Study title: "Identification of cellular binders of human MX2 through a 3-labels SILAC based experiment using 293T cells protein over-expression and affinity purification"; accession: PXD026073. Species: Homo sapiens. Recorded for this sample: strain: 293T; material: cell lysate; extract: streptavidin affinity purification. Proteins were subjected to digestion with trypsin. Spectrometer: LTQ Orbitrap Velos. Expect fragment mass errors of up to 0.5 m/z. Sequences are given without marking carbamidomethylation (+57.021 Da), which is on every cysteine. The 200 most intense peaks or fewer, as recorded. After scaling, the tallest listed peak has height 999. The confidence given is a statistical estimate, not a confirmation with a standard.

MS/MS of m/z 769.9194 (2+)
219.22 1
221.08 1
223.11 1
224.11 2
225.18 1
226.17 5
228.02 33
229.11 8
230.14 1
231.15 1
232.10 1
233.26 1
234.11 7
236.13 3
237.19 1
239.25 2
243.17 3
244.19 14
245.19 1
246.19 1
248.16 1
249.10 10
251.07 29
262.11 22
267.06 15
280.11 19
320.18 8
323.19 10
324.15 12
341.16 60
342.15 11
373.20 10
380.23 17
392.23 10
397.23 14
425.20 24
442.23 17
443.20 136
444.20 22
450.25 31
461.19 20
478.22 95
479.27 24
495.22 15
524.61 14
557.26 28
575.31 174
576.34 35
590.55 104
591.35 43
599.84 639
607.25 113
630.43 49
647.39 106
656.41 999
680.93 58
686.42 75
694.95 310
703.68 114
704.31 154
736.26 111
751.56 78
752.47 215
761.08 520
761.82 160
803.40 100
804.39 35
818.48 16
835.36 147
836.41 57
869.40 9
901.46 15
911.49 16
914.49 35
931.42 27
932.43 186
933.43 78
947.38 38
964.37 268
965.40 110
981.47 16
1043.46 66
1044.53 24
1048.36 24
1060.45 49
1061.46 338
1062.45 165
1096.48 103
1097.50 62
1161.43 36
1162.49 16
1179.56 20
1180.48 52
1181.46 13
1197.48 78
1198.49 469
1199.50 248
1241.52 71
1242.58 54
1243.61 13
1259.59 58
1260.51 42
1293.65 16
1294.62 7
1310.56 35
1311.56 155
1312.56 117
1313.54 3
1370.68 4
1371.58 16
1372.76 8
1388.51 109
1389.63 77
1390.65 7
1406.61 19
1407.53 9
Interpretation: NIIHEEVEK(+4.03)YEK(+4.03) (99%)
Calculated mass: 1537.8228 Da
Error: +0.9 ppm
Intensity explained: 82%
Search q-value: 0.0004
Source protein: Interferon-induced GTP-binding protein Mx2 (MX2, P20592)
Organism: Homo sapiens
Peak labels:
228.02: b2
262.11: y2-H2O
341.16: b3
425.20: y3-H2O
443.20: y3
444.20: y3 isotope
450.25: a4
461.19: b4-NH3
478.22: b4
479.27: b4 isotope
557.26: y4-H2O
575.31: y4
576.34: y4 isotope
599.84: y9^2
607.25: b5
647.39: y10-H2O^2
656.41: y10^2
694.95: b11^2
704.31: y5
736.26: b6
761.08: parent-H2O^2
761.82: parent-NH3^2
803.40: y6
804.39: y6 isotope
835.36: b7
836.41: b7 isotope
914.49: y7-H2O
932.43: y7
933.43: y7 isotope
947.38: b8-NH3
964.37: b8
965.40: b8 isotope
1043.46: y8-H2O
1061.46: y8
1062.45: y8 isotope
1096.48: b9
1097.50: b9 isotope
1180.48: y9-H2O
1198.49: y9
1199.50: y9 isotope
1241.52: b10-H2O
1259.59: b10
1260.51: b10 isotope
1311.56: y10
1312.56: y10 isotope
1388.51: b11
1389.63: b11 isotope